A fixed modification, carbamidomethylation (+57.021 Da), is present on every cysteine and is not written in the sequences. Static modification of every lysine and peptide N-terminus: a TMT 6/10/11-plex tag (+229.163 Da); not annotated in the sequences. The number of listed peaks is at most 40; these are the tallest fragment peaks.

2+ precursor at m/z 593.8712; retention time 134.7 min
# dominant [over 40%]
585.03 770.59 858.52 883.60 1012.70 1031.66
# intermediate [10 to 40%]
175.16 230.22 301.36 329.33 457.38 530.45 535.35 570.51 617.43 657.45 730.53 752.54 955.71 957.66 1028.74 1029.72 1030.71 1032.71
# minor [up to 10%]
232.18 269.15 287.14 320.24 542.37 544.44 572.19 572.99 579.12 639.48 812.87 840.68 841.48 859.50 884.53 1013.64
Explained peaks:
175.16 → y(1)
287.14 → y(2)-NH3
301.36 → a(1)
329.33 → b(1)
457.38 → b(2)
530.45 → y(4)
542.37 → a(3)
570.51 → b(3)
585.03 → precursor-H2O^2
617.43 → y(5)
639.48 → b(4)-H2O
657.45 → b(4)
730.53 → y(6)
752.54 → b(5)-H2O
770.59 → b(5)
840.68 → y(7)-H2O
858.52 → y(7)
859.50 → y(7) M+1
883.60 → b(6)
884.53 → b(6) M+1
1012.70 → b(7)
1013.64 → b(7) M+1
Top hit: VQLSLLER
Match confidence: very strong
Elemental formula: C50[13C]4H96N13[15N]O15 | Monoisotopic mass: 1185.7284 Da | Mass error: -0.5 ppm | Bond coverage: 7 of 7 | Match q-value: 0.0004 | Protein's organism: Mus musculus | Precursor neutral mass: 1185.728 Da

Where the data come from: Sample: Mus musculus. Recorded for this sample: strain: NIH3T3; material: cell lysate; extract: biotinylated 20(S)-hydroxycholesterol probe pulldown; method: TMT10plex labelling, real-time search. The digest was prepared with trypsin. Fragmentation mode: CID. Fragment tolerance: 0.5 m/z.